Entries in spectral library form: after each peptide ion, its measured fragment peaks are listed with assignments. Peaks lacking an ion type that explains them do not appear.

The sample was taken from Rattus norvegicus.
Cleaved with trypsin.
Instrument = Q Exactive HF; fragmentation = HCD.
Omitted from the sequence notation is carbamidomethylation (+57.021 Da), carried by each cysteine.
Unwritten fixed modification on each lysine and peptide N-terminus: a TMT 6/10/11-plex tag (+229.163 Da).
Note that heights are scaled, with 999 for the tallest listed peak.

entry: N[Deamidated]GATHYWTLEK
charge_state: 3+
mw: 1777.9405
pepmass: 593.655
mz: [1068.594,905.530,874.427,719.451,711.362,701.439,683.368,618.405,581.781,581.281,574.304,572.780,572.277,556.288,546.309,505.318,473.260,437.715,376.276,356.185,350.150,347.181,345.197,322.155,230.171,159.092,136.076,110.072]
intensity: [86,477,69,726,363,62,127,377,82,82,465,57,48,163,75,477,65,315,380,791,74,123,232,66,316,183,479,999]
label: ["y6","y5","b6","y4","b5","y4-H2O","a5","y3","b8++ 13C","b8++","b4","b8-H2O++ 13C","b8-H2O++","b4-H2O","a4","y2","b3","b6++","y1","b5++","int. YW","b5-H2O++","b1","int. YW-CO","tag ion","immonium W","immonium Y","immonium H"]
Posterior probability: 0.99

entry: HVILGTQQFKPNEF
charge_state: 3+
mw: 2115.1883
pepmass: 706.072
mz: [1253.713,1138.611,1121.582,1010.555,978.593,863.485,850.541,846.460,845.480,832.529,805.995,797.484,749.491,698.403,692.469,579.383,553.829,506.226,505.334,489.802,489.198,480.796,466.299,416.767,375.248,367.229,346.737,341.146,290.194,277.119,257.125,244.093,230.171,230.116,212.103,120.081,110.072,101.071]
intensity: [79,110,71,200,76,272,111,65,61,107,614,88,190,62,316,577,76,445,210,53,98,61,502,164,88,286,71,326,95,77,55,110,999,53,383,203,140,195]
label: ["b9","y7","y7-NH3","y6","b7","y5","b6","y5-NH3","y5-H2O","b6-H2O","b10++","b10-NH3++","b5","int. KPNE","b4","b3","b8++","y4","int. FK","b7++","y4-NH3","b7-H2O++","b2","b6-H2O++","b5++","b1","b4++","int. PNE","b3++","y2-H2O","int. QQ","int. NE","tag ion","int. TQ","int. PN","immonium F","immonium H","immonium Q"]
Posterior probability: 0.99